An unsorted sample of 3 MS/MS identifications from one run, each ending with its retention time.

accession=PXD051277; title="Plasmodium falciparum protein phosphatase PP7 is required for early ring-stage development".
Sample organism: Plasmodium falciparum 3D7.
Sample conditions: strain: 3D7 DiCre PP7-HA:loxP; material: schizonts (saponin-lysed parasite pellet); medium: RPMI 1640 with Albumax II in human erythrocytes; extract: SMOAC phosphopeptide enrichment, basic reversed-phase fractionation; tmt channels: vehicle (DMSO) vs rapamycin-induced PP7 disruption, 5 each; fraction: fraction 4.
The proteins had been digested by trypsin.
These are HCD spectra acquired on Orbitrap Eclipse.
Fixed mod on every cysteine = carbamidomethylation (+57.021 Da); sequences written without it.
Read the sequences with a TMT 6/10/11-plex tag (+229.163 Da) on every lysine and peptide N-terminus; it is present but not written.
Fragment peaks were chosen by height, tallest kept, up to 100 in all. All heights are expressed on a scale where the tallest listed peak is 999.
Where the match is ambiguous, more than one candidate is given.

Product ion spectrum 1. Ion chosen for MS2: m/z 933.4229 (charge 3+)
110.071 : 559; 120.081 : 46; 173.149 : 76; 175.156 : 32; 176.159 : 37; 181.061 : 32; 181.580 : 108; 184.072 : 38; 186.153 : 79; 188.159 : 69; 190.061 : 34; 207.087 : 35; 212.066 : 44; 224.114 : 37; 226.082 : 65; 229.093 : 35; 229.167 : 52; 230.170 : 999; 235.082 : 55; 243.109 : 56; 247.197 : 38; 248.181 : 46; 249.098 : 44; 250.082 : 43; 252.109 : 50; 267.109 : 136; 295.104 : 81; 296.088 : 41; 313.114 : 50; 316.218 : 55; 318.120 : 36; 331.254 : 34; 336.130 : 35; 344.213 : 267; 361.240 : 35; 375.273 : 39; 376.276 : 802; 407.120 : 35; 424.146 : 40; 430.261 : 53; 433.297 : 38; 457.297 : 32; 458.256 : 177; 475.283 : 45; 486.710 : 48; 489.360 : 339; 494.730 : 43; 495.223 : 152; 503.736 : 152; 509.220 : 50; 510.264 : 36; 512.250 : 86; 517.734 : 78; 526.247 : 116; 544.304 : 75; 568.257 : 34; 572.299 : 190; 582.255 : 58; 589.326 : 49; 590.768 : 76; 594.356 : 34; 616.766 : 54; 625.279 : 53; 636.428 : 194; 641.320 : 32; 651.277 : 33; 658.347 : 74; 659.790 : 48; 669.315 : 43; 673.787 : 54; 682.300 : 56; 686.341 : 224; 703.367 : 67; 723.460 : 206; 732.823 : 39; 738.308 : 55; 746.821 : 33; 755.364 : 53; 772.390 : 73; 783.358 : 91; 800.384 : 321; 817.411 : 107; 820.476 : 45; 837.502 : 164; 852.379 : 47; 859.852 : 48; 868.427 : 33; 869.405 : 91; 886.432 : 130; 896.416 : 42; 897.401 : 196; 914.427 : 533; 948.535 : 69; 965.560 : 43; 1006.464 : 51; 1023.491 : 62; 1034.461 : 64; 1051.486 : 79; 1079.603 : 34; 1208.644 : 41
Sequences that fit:
- NNNNNNHES(+79.97)NEENQNSFIK (confidence 99%)
Ions assigned:
imm H	110.071
imm F	120.081
int(NH-CO)	224.114
int(NN)	229.093
cleaved tag	230.170
int(NQ)	243.109
int(HE-H2O)	249.098
int(NH)	252.109
int(HE)	267.109
a_1+	316.218
b_1+	344.213
y_1+	376.276
a_2+	430.261
b_2+	458.256
y_2+	489.360
b_7-NH3++	517.734
b_7++	526.247
a_3+	544.304
b_3+	572.299
b_8-NH3++	582.255
b_8++	590.768
b_9-H3PO4++	625.279
y_3+	636.428
a_4+	658.347
b_4-NH3+	669.315
b_10-H3PO4++	682.300
b_4+	686.341
y_4+	723.460
b_11-H3PO4++	746.821
a_5+	772.390
b_5-NH3+	783.358
b_5+	800.384
y_5-NH3+	820.476
y_5+	837.502
a_6+	886.432
b_6-H2O+	896.416
b_6-NH3+	897.401
b_6+	914.427
y_6-NH3+	948.535
y_6+	965.560
a_7+	1023.491
b_7-NH3+	1034.461
b_7+	1051.486
y_7+	1079.603
y_8+	1208.644
Recorded at 45.2 min

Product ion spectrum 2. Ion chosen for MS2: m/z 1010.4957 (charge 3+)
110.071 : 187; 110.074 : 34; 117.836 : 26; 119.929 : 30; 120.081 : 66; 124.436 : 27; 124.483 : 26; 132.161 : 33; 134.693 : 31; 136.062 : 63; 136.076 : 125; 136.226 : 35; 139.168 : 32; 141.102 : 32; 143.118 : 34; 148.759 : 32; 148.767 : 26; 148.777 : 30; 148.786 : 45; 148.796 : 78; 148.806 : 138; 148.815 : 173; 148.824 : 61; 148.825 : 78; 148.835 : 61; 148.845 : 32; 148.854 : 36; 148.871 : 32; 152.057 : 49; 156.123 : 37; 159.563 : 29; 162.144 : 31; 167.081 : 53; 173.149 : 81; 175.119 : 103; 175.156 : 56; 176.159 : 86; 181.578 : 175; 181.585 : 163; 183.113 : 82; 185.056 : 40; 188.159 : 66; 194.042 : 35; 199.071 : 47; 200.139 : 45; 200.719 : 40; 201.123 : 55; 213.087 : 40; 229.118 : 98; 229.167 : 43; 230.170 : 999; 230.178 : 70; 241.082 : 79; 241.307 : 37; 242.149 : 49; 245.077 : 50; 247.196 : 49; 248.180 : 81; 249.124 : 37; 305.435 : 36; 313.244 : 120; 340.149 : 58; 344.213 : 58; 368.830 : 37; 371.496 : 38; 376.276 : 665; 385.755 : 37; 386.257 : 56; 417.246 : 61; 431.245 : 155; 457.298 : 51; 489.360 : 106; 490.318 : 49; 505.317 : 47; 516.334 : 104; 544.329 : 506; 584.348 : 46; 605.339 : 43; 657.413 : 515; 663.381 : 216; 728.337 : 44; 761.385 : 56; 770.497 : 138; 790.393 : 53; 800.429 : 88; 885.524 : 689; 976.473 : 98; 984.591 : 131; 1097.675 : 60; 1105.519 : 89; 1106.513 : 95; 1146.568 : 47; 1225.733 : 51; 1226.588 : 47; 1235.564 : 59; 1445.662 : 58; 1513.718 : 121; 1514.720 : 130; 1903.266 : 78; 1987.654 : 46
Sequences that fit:
- SNLIIDVLQEPS(+79.97)LEEDM(+15.99)DFVLER (confidence 99%)
Ions assigned:
imm F	120.081
y_1+	175.119
cleaved tag	230.170
y_3+	417.246
b_2+	431.245
a_3+	516.334
b_3+	544.329
b_4+	657.413
y_5+	663.381
y_6-NH3+	761.385
b_5+	770.497
b_6+	885.524
y_8-CH4SO+	976.473
b_7+	984.591
b_8+	1097.675
y_9-CH4SO+	1105.519
y_9-CH4SO+ M+1	1106.513
b_9+	1225.733
Recorded at 148.6 min

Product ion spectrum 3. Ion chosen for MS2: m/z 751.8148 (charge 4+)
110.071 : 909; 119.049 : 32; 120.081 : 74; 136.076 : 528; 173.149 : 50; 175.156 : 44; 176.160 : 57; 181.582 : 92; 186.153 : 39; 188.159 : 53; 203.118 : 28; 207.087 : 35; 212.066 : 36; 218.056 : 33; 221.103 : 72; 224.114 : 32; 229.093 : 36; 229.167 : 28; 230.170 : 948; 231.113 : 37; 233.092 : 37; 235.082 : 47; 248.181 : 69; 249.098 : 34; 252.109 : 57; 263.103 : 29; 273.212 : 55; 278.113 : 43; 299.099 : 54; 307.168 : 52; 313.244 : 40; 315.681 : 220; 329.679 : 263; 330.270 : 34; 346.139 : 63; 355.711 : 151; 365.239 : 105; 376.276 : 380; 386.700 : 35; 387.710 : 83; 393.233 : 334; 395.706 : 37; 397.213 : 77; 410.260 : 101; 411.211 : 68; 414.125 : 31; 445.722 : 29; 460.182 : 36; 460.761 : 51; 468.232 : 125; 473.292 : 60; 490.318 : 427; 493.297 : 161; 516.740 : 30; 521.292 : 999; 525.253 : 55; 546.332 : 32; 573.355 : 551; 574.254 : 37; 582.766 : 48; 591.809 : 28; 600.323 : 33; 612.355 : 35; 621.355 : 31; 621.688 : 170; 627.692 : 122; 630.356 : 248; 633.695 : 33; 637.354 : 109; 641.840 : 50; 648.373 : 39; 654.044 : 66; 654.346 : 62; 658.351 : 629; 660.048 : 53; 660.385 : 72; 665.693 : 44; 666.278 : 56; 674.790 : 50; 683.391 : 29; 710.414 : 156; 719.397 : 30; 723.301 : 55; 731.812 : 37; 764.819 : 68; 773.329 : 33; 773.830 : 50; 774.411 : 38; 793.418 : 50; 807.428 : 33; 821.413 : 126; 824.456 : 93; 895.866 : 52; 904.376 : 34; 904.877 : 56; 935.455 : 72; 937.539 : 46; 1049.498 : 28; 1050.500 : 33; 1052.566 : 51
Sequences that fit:
- YQHYNNDS(+79.97)DNT(+79.97)FDLNHM(+15.99)NK (confidence 99%)
Ions assigned:
imm H	110.071
imm F	120.081
imm Y	136.076
int(NH-CO)	224.114
int(NN)	229.093
cleaved tag	230.170
int(NH)	252.109
int(FD)	263.103
int(YN)	278.113
b_3++	329.679
y_4-CH4SO++	355.711
a_1+	365.239
y_1+	376.276
y_4++	387.710
b_1+	393.233
b_4++	411.211
b_5++	468.232
y_2-NH3+	473.292
y_2+	490.318
a_2+	493.297
b_6-NH3++	516.740
b_2+	521.292
b_6++	525.253
y_3-CH4SO+	573.355
b_7-NH3++	574.254
b_7++	582.766
a_3+	630.356
y_3+	637.354
b_3+	658.351
b_9-H3PO4++	674.790
y_4-CH4SO+	710.414
b_10-H3PO4++	731.812
y_4+	774.411
a_4+	793.418
b_4+	821.413
y_5-CH4SO+	824.456
b_5+	935.455
y_6-CH4SO+	937.539
b_6+	1049.498
b_6+ M+1	1050.500
y_7-CH4SO+	1052.566
Recorded at 64.1 min